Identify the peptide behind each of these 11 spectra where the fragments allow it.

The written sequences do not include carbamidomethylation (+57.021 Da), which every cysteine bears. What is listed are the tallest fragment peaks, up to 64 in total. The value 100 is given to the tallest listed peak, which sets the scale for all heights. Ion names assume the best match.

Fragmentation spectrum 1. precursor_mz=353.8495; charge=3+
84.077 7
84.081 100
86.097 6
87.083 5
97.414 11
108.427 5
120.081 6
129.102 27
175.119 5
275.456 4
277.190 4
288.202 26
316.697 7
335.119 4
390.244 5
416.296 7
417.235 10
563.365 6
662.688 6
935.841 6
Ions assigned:
m/z 175.12: y1 +R
m/z 288.20: y2 +L
m/z 416.30: y3 +K
m/z 563.37: y4 +F
m/z 316.70: y5-98^2
m/z 417.24: y7-98^2
m/z 84.08: immonium K-17
m/z 86.10: immonium L/I
m/z 120.08: immonium F
Best hit: KSNS(ph)FKLR - 60%; KS(ph)NSFKLR - 40%

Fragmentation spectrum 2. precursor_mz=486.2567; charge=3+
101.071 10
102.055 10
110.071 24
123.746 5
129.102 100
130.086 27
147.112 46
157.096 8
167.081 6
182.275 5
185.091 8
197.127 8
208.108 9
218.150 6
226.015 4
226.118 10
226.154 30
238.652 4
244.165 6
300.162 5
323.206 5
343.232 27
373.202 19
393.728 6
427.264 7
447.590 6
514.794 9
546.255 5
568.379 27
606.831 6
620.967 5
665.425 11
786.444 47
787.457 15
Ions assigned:
m/z 147.11: y1 +K
m/z 343.23: y3 +PV
m/z 568.38: y5 +PK
m/z 665.43: y6 +P
m/z 226.15: b2 +KP
m/z 157.10: b3^2 +S
m/z 129.10: y1-18
m/z 130.09: y1-17
m/z 606.83: b12-98^2
m/z 323.21: PPK internal
m/z 101.07: immonium Q
Best hit: KPSPQSS(ph)PPKPVK - 50%; KPS(ph)PQSSPPKPVK - 35%; KPSPQS(ph)SPPKPVK - 10%

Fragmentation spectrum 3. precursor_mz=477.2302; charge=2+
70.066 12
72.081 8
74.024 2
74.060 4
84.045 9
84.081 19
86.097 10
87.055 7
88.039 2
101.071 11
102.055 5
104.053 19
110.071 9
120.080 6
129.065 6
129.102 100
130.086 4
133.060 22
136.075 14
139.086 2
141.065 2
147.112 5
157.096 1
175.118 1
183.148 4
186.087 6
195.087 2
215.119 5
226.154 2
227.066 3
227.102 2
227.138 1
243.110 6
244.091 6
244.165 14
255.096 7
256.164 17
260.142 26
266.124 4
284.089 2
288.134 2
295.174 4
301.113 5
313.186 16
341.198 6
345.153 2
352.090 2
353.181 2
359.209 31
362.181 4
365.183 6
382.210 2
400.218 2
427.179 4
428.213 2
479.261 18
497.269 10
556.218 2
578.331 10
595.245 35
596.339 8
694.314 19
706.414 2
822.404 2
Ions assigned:
m/z 147.11: y1 +K
m/z 244.17: y2 +P
m/z 595.25: y5 +PSS(ph)
m/z 694.31: y6 +V
m/z 822.40: y7 +K
m/z 260.14: b2 +MK
m/z 359.21: b3 +V
m/z 129.10: y1-18
m/z 130.09: y1-17
m/z 226.15: y2-18
m/z 227.14: y2-17
m/z 313.19: y3-98
m/z 400.22: y4-98
m/z 497.27: y5-98
m/z 596.34: y6-98
m/z 341.20: b3-18
m/z 352.09: PSS(ph) internal
m/z 70.07: immonium P
m/z 72.08: immonium V
m/z 84.08: immonium K-17
m/z 104.05: immonium M
Best hit: MKVPSS(ph)PK - 95%; MKVPS(ph)SPK - 5%

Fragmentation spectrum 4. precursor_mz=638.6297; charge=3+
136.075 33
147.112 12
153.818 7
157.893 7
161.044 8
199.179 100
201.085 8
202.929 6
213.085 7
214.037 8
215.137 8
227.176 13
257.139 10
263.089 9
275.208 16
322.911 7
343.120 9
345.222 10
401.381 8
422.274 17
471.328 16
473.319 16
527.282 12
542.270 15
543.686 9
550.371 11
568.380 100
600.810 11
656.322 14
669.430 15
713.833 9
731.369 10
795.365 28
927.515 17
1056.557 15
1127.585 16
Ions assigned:
m/z 147.11: y1 +K
m/z 275.21: y2 +K
m/z 471.33: y4 +PV
m/z 568.38: y5 +P
m/z 669.43: y6 +T
m/z 927.52: y8 +EE
m/z 1056.56: y9 +E
m/z 1127.59: y10 +A
m/z 227.18: b2 +II
m/z 656.32: y12-98^2
m/z 713.83: y13-98^2
m/z 795.37: y14-98^2
m/z 199.18: a2
m/z 201.09: AE internal
m/z 422.27: PPVK internal
m/z 136.08: immonium Y
Best hit: IIYDS(ph)DAEEETPPVKK - 99%

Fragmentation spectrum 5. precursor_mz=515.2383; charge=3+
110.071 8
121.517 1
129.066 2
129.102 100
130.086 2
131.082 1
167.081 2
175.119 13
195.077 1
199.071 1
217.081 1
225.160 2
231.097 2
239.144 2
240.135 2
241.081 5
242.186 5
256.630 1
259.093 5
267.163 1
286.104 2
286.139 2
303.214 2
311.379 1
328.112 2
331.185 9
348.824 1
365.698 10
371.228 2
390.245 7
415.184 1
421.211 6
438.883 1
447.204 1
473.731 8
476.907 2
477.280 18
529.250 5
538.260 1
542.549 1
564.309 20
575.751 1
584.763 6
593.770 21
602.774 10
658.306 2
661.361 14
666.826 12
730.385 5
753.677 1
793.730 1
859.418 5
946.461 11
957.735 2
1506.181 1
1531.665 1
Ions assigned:
m/z 175.12: y1 +R
m/z 303.21: y2 +K
m/z 390.25: y3 +S
m/z 477.28: y4 +S
m/z 239.14: y4^2
m/z 564.31: y5 +S
m/z 661.36: y6 +P
m/z 331.19: y6^2
m/z 242.19: b2 +IK
m/z 371.23: b3 +E
m/z 730.39: y7-98
m/z 365.70: y7-98^2
m/z 859.42: y8-98
m/z 946.46: y9-98
m/z 473.73: y9-98^2
m/z 538.26: y10-98^2
m/z 602.77: y11-98^2
m/z 666.83: y12-98^2
m/z 225.16: b2-17
m/z 199.07: ES-18 internal
m/z 217.08: ES internal
m/z 231.10: EE-28 internal
m/z 241.08: EE-18 internal
m/z 259.09: EE internal
Best hit: IKEESES(ph)PSSSKR - 99%

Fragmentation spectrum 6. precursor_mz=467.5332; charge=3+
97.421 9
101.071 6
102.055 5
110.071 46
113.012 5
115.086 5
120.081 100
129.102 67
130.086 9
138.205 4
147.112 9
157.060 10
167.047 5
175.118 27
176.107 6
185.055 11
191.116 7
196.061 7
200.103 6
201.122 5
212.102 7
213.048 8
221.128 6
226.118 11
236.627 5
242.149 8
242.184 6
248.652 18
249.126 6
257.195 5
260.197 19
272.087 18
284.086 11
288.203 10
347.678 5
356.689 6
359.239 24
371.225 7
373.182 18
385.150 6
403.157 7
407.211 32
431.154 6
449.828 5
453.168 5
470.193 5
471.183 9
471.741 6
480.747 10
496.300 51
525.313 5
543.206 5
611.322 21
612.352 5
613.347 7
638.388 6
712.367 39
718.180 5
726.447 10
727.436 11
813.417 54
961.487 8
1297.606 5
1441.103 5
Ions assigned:
m/z 175.12: y1 +R
m/z 288.20: y2 +L
m/z 359.24: y3 +A
m/z 496.30: y4 +H
m/z 248.65: y4^2
m/z 611.32: y5 +D
m/z 712.37: y6 +T
m/z 356.69: y6^2
m/z 813.42: y7 +T
m/z 407.21: y7^2
m/z 480.75: y8^2 +F
m/z 471.74: y8-18^2
m/z 157.06: b2-98
m/z 272.09: b3-98
m/z 221.13: FT-28 internal
m/z 249.13: FT internal
m/z 110.07: immonium H
m/z 120.08: immonium F
Best hit: SS(ph)DAFTTDHALR - 60%; S(ph)SDAFTTDHALR - 40%

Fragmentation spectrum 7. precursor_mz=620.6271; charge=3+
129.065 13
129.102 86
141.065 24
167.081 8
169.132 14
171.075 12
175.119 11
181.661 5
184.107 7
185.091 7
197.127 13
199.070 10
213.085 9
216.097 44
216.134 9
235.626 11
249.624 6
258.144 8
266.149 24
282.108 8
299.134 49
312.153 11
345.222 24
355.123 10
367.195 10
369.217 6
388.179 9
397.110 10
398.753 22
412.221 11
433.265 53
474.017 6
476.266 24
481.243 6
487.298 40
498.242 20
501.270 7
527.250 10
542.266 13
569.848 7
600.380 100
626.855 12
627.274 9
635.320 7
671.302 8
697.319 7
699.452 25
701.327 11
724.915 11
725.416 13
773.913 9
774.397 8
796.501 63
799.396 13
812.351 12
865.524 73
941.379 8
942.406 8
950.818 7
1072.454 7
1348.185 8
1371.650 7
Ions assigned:
m/z 487.30: y4
m/z 600.38: y5 +I
m/z 699.45: y6 +V
m/z 796.50: y7 +P
m/z 398.75: y7^2
m/z 216.10: b2 +TN
m/z 397.11: b3 +T(ph)
m/z 129.10: y1-18
m/z 865.52: y8-98
m/z 433.27: y8-98^2
m/z 626.86: y12-98^2
m/z 199.07: b2-17
m/z 299.13: b3-98
m/z 412.22: b4-98
m/z 671.30: b7-98
m/z 799.40: b8-98
m/z 169.13: PV-28 internal
m/z 197.13: PV internal
m/z 216.13: SK internal
m/z 388.18: N(deam)GSK internal
Best hit: TNT(ph)IN(deam)GSKS(ph)PVISRPK - 95%

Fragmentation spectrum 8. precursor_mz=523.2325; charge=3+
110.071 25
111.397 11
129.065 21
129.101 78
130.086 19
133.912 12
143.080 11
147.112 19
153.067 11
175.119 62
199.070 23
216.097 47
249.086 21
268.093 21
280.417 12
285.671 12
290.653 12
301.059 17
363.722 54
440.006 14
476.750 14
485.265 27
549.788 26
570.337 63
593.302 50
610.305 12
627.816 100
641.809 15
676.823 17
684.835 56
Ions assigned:
m/z 175.12: y1 +R
m/z 570.34: y5
m/z 285.67: y5^2
m/z 363.72: y6^2 +R
m/z 485.27: y8^2 +QD
m/z 549.79: y9^2 +E
m/z 593.30: y10^2 +S
m/z 216.10: b2 +TN
m/z 476.75: y8-17^2
m/z 627.82: y11-98^2
m/z 684.84: y12-98^2
m/z 199.07: b2-17
Best hit: TNS(ph)SEQDRPGLQR - 90%; TNSS(ph)EQDRPGLQR - 10%
Source protein: WD repeat-containing protein 37 (wdr37, A4IIX9)

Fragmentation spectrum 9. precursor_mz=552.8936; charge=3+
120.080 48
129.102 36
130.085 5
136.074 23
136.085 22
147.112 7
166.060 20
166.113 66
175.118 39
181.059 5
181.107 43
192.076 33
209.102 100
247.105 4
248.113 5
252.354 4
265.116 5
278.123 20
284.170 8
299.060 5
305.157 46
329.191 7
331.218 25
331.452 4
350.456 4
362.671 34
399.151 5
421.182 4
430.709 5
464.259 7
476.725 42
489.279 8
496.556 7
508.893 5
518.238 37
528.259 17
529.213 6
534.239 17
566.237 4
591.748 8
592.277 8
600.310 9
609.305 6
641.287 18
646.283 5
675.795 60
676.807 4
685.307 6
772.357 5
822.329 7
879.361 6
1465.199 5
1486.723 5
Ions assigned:
m/z 175.12: y1 +R
m/z 331.22: y2 +R
m/z 166.11: y2^2
m/z 609.31: y4 +YD
m/z 305.16: y4^2
m/z 362.67: y5^2 +D
m/z 476.73: y7^2 +LD
m/z 534.24: y8^2 +D
m/z 591.75: y9^2 +D
m/z 641.29: y10^2 +V
m/z 529.21: y12^3 +HS(ph)
m/z 209.10: b2 +AH
m/z 592.28: y4-17
m/z 822.33: y6-17
m/z 675.80: y11-98^2
m/z 278.12: b3-98
m/z 181.11: a2
m/z 136.07: immonium Y
Best hit: AHS(ph)VDDLDDYDRR - 99%

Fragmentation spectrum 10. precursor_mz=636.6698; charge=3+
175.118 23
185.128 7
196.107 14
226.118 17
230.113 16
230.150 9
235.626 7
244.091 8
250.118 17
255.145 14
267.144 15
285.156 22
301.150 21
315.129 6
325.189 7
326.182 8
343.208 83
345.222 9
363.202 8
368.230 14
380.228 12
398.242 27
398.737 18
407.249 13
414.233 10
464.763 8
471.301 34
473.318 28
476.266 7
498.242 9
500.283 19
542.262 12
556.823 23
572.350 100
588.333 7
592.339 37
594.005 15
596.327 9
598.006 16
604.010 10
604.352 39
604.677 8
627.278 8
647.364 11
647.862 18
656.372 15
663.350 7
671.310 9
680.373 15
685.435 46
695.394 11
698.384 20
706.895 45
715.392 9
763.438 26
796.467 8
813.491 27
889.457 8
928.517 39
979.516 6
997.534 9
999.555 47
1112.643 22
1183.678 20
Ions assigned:
m/z 175.12: y1 +R
m/z 343.21: y3 +PA
m/z 471.30: y4 +K
m/z 572.35: y5 +T
m/z 685.44: y6 +L
m/z 813.49: y7 +Q
m/z 407.25: y7^2
m/z 928.52: y8 +D
m/z 464.76: y8^2
m/z 999.56: y9 +A
m/z 500.28: y9^2
m/z 1112.64: y10 +L
m/z 556.82: y10^2
m/z 1183.68: y11 +A
m/z 592.34: y11^2
m/z 656.37: y12^2 +Q
m/z 706.90: y13^2 +T
m/z 763.44: y14^2 +L
m/z 326.18: y3-17
m/z 796.47: y7-17
m/z 398.74: y7-17^2
m/z 647.36: y12-18^2
m/z 647.86: y12-17^2
m/z 285.16: b3-98
m/z 398.24: b4-98
m/z 698.38: b7-98
m/z 997.53: b10-98
m/z 604.01: precursor-98^3
m/z 185.13: AL internal
m/z 230.11: TQ internal
m/z 230.15: TK internal
m/z 244.09: DQ internal
m/z 301.15: TQA internal
m/z 315.13: ADQ internal
m/z 414.23: LTQA internal
Best hit: S(ph)SKLTQALADQLTKPAR - 60%; SS(ph)KLTQALADQLTKPAR - 40%

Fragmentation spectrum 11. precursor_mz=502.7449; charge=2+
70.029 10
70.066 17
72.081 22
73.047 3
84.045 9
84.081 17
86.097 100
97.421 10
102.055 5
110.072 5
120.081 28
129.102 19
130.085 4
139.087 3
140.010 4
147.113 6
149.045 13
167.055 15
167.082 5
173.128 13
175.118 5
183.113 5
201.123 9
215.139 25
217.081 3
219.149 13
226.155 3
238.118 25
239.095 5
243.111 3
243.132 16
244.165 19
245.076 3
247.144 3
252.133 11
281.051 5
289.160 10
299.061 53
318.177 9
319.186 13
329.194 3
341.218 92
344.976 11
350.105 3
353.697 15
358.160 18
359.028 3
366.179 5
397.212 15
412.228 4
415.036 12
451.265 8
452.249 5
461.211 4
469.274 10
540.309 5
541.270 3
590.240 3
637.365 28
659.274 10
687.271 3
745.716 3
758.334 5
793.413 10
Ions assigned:
m/z 147.11: y1 +K
m/z 244.17: y2 +P
m/z 341.22: y3 +P
m/z 469.27: y4 +Q
m/z 540.31: y5 +A
m/z 637.37: y6 +P
m/z 319.19: y6^2
m/z 201.12: b2 +LS
m/z 129.10: y1-18
m/z 130.09: y1-17
m/z 226.16: y2-18
m/z 451.27: y4-18
m/z 452.25: y4-17
m/z 353.70: y7-98^2
m/z 793.41: y8-98
m/z 397.21: y8-98^2
m/z 183.11: b2-18
m/z 173.13: a2
m/z 70.07: immonium P
m/z 84.05: immonium Q-17
m/z 84.08: immonium K-17
m/z 86.10: immonium L/I
Best hit: LSS(ph)PAQPPK - 98%

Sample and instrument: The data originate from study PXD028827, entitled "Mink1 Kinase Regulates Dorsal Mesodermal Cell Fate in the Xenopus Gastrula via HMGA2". Species sampled: Xenopus tropicalis. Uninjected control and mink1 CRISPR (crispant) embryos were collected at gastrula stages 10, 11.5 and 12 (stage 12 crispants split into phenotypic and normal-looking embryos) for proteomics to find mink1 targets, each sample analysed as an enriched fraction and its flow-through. The spectra were recorded on LTQ Orbitrap Elite.